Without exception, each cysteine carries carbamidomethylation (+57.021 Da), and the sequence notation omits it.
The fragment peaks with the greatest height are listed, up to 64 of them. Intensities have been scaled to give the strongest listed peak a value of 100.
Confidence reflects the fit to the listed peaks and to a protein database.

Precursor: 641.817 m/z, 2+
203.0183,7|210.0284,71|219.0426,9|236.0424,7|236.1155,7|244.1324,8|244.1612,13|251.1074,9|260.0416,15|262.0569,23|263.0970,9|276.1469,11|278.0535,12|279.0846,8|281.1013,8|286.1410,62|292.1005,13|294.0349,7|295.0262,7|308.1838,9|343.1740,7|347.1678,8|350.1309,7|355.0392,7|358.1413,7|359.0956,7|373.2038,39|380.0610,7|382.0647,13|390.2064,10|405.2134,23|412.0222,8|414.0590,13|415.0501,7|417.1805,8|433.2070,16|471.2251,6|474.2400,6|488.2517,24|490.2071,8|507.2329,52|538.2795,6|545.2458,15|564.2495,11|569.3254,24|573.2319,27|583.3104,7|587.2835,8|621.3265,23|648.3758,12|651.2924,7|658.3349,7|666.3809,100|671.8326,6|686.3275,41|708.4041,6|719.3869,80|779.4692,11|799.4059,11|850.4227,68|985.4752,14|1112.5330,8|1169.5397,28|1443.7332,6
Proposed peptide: LGDFMVICTAR
Match probability: 0.99
Modified residues: only the fixed ones
Formula: C55H91N15O16S2
Theoretical neutral mass: 1281.6210 Da
Matched intensity: 32%
Protein: ATPase synthesis protein 25, mitochondrial (ATP25, Q03153)
Position in protein: 139-149
Taxon: Saccharomyces cerevisiae
Order not shown by the fragments: V6-I7, C8-R11
Peak annotations: b3 286.1410; a4 405.2134; b4 433.2070; int(VICT) 474.2400; y4-NH3 490.2071; y4 507.2329; b5 564.2495; y6 719.3869; y7 850.4227; y9 1112.5330; y10 1169.5397

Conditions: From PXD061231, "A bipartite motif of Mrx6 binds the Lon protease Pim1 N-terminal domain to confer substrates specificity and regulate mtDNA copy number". The sample under study is from Saccharomyces cerevisiae. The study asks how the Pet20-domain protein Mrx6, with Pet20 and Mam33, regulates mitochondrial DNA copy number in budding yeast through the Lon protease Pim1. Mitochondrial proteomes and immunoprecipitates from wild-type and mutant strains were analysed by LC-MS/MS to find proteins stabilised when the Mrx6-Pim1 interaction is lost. The sample: material: mitochondria. Proteins were cut into peptides with trypsin. Tandem mass spectra were obtained on impact II. Fragments with a clear isotope pattern were recalculated as singly charged ions.